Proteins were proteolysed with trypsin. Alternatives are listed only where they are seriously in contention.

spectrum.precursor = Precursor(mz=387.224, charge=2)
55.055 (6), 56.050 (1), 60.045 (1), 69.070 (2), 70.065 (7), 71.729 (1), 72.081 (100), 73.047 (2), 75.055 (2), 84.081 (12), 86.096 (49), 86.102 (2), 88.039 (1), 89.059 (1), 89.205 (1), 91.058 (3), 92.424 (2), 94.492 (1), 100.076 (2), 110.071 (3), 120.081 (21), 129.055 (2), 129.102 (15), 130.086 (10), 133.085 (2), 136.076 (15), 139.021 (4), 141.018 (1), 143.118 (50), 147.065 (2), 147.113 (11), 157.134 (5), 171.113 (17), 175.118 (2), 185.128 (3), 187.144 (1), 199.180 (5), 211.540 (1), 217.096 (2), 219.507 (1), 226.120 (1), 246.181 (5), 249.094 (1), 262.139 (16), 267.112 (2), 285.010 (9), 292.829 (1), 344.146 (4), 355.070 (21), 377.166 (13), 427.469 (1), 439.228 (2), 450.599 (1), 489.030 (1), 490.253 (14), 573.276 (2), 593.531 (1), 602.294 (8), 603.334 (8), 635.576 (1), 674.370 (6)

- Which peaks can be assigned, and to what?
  {"imm V": 72.081, "imm K-17": 84.081, "imm L/I": 86.096, "imm D": 88.039, "y1-18": 129.102, "y1-17": 130.086, "a2": 143.118, "y1": 147.113, "internal AI-28": 157.134, "b2": 171.113, "internal AI": 185.128, "y2": 262.139, "internal IDD": 344.146, "y3": 377.166, "y4": 490.253, "y5": 603.334, "y6": 674.370}

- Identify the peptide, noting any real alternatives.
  {"VAIIDDK": "confident"}

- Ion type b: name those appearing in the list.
  b2.

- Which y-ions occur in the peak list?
  y1, y2, y3, y4, y5 and y6.

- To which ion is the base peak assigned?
  The ion imm V accounts for m/z 72.081: the immonium ion of valine.

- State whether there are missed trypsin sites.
  Missed cleavages: none.